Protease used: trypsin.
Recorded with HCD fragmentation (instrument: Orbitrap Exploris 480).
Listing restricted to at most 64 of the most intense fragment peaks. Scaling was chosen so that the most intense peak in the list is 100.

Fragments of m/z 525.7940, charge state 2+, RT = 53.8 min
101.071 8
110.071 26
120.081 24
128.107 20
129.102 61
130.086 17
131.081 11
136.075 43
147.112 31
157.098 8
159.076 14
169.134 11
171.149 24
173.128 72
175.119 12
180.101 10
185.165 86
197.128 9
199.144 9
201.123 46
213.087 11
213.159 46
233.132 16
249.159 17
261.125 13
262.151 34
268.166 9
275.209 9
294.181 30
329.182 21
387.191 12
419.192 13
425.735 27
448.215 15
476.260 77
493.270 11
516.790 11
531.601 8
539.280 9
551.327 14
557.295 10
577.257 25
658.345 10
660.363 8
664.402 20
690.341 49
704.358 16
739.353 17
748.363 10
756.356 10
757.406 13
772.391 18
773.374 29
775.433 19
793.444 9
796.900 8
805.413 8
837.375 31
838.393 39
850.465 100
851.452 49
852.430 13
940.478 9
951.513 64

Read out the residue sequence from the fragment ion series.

Taking the precursor at m/z 525.7940 with its charge of 2+, we get a neutral mass of 1049.573 Da.

y ladder, read from the C-terminal end, beginning with water plus a proton (19.018):
y1 147.112: +128.094 = K
y2 294.181: +147.069 = F
y? 664.402: +370.221 = an unread stretch
y? 793.444: +129.042 = E
y? 850.465: +57.021 = G
y? 951.513: +101.048 = T
Mass difference, last y ion to MH+: 99.07 = V

b series, N-terminal end first, starting from the mass of a proton (1.007):
b2 201.123: +200.116 = a gap that may be L/I + S, or T + V (this step gives no order)
b? 387.191: +186.068 = a gap that may be W, or A + D, or E + G (this step gives no order)
b? 757.406: +370.215 = an unread stretch
Beyond the last b ion, up to the whole peptide (MH+, less water): 275.16 = a gap that may be F + K (this step gives no order)

That gives VTGE[gap 370.215]FK; these steps do not settle the rest.

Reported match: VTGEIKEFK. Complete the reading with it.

The gap of 370.215 is IKE, calculated 370.222.
Peptide mass: 1049.576 Da (calculated).

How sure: 0.99
Peak annotations:
y1 +K 147.112
y2 +F 294.181
y5 +IKE 664.402
y6 +E 793.444
y7 +G 850.465
y7^2+ 425.735
y8 +T 951.513
y8^2+ 476.260
b2 +VT 201.123
b4 +GE 387.191
b7 +IKE 757.406
y1-H2O 129.102
y1-NH3 130.086
y6-H2O 775.433
a2 173.128
precursor-H2O^2+ 516.790
immonium F 120.081